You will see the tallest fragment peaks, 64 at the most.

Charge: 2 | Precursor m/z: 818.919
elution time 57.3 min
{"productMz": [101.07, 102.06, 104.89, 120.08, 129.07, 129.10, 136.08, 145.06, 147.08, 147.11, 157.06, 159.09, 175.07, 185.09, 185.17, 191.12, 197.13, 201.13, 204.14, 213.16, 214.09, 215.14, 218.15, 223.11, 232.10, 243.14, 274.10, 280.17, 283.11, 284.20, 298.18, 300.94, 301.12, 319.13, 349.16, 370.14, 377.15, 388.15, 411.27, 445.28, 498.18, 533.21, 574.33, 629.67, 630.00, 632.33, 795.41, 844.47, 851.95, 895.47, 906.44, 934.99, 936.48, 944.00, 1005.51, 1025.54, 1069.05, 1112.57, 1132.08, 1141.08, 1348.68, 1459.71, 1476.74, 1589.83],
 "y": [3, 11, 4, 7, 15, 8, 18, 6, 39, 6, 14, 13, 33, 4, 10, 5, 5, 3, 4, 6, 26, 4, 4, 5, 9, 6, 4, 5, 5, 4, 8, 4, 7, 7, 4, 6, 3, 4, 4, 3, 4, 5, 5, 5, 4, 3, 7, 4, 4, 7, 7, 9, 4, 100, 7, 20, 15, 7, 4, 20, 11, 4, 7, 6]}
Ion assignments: y1 147.11 | y2 218.15 | y4 445.28 | y5 574.33 | y7 906.44 | y8 1005.51 | b5 632.33 | y1-18 129.10 | y2-17 201.13 | a2 191.12 | Q immonium 101.07 | E immonium 102.06 | F immonium 120.08 | W immonium 159.09
Candidate: AFWNLVNW[+31.9898]EQVAK
Est. probability: 0.40
Other contenders: another sequence or form, 0.60
Neutral mass: 1635.823 Da

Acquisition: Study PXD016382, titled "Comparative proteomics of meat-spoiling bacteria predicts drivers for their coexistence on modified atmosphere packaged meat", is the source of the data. Experimental condition: material: bacterial cells; medium: meat simulation medium; time: exponential growth phase. Cleavage enzyme: trypsin. These are HCD spectra acquired on Q Exactive HF-X.